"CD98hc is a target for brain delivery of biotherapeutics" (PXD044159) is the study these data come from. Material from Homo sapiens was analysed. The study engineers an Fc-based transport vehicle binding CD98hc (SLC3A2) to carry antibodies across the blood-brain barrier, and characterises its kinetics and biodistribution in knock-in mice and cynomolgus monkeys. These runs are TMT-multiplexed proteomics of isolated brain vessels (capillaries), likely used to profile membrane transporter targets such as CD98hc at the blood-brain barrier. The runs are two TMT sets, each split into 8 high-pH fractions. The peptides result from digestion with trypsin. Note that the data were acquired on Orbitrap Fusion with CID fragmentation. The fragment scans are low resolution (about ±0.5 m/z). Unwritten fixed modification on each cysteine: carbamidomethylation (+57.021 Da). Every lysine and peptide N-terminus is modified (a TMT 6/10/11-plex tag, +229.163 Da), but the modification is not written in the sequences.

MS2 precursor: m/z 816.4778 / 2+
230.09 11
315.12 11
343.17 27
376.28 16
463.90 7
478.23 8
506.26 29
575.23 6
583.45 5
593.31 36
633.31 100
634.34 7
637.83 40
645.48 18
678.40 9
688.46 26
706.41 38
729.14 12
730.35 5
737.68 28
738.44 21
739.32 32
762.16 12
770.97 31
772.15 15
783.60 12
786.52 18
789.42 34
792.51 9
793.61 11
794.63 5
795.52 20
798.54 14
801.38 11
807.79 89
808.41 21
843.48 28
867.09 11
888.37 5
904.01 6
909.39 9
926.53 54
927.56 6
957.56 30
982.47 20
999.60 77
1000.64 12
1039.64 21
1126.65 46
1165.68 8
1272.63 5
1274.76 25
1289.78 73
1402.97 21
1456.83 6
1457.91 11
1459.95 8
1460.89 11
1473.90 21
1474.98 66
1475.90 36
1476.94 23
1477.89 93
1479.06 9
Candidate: LYSIHRPCK
Confidence: 99%
Chemical formula: C68[13C]8H124N18[15N]2O17S
Mass error: +1.7 ppm
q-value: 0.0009
Protein's organism: Homo sapiens
Observed mass: 1630.941 Da
Peak assignments:
230.09 11 ?
315.12 11 a(1)
343.17 27 b(1)
376.28 16 y(1)
463.90 7 y(5)++
478.23 8 a(2)
506.26 29 b(2)
575.23 6 b(3)-H2O
583.45 5 ?
593.31 36 b(3)
633.31 100 y(3)
634.34 7 y(3) iso1
637.83 40 ?
645.48 18 y(8)++
678.40 9 a(4)
688.46 26 b(4)-H2O
706.41 38 b(4)
729.14 12 ?
730.35 5 ?
737.68 28 ?
738.44 21 ?
739.32 32 ?
762.16 12 ?
770.97 31 ?
772.15 15 ?
783.60 12 ?
786.52 18 ?
789.42 34 y(4)
792.51 9 ?
793.61 11 ?
794.63 5 ?
795.52 20 ?
798.54 14 ?
801.38 11 ?
807.79 89 precursor-H2O++
808.41 21 precursor-NH3++
843.48 28 b(5)
867.09 11 ?
888.37 5 ?
904.01 6 ?
909.39 9 y(5)-NH3
926.53 54 y(5)
927.56 6 y(5) iso1
957.56 30 ?
982.47 20 b(6)-NH3
999.60 77 b(6)
1000.64 12 b(6) iso1
1039.64 21 y(6)
1126.65 46 y(7)
1165.68 8 ?
1272.63 5 y(8)-NH3
1274.76 25 ?
1289.78 73 y(8)
1402.97 21 ?
1456.83 6 ?
1457.91 11 ?
1459.95 8 ?
1460.89 11 ?
1473.90 21 ?
1474.98 66 ?
1475.90 36 ?
1476.94 23 ?
1477.89 93 ?
1479.06 9 ?